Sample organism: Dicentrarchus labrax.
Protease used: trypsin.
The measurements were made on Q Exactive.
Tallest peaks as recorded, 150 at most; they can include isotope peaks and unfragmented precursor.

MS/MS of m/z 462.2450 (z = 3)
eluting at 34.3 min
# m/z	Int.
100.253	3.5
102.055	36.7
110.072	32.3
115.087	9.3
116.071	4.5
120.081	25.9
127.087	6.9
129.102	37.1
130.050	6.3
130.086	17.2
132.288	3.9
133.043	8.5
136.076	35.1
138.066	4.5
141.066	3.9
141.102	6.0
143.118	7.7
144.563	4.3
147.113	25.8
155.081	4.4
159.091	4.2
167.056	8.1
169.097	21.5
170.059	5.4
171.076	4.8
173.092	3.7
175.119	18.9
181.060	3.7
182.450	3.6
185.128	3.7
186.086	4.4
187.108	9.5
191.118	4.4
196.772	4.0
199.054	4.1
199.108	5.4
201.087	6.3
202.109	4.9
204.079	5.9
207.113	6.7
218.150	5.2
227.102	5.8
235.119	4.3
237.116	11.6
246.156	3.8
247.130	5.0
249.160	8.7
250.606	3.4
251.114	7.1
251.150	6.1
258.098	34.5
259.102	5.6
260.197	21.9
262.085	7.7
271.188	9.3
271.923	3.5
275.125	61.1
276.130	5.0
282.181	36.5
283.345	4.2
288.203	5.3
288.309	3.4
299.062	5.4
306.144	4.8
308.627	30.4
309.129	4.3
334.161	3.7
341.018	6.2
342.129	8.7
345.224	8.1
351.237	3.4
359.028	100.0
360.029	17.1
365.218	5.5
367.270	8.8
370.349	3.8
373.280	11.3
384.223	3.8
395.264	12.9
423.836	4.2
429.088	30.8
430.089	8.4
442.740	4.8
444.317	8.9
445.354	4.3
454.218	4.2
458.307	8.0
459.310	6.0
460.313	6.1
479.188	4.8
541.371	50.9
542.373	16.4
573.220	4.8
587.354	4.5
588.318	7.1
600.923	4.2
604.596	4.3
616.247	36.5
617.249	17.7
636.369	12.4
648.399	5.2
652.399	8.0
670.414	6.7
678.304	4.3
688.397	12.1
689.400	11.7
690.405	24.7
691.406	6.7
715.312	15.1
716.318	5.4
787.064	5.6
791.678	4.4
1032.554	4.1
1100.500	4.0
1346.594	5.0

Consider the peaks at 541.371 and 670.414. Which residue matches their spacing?
Peak-to-peak difference 129.043; matches glutamate (E), residue mass 129.043.

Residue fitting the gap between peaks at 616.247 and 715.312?
A gap of 99.065 fits valine (V), residue mass 99.068.

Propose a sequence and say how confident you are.
HHPEDVEPALLK (0.99)

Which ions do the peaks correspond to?
102.06: imm E; 110.07: imm H; 129.10: y1-H2O+; 130.09: y1-NH3+; 138.07: b2++; 147.11: y1+; 247.13: a2+; 251.11: b4++; 260.20: y2+; 271.19: y5++; 275.13: b2+; 276.13: b2+ 13C; 282.18: internal PAL; 308.63: b5++; 309.13: b5++ 13C; 342.13: internal PED; 373.28: y3+; 395.26: internal PALL; 444.32: y4+; 479.19: internal HPED; 541.37: y5+; 542.37: y5+ 13C; 616.25: b5+; 617.25: b5+ 13C; 652.40: y6-H2O+; 670.41: y6+; 715.31: b6+; 716.32: b6+ 13C

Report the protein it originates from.
alcohol dehydrogenase (NADP(+)) (akr1a1b, A0A8C4E8U4), residues 86 to 97.

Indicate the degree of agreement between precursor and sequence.
Calculation gives m/z 462.2455, hence an error of -1.1 ppm.

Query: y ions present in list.
y1, y2, y3, y4, y5 and y6.

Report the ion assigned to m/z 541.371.
That peak, m/z 541.371, is y5+: the last 5 residues (PALLK), charge 1+.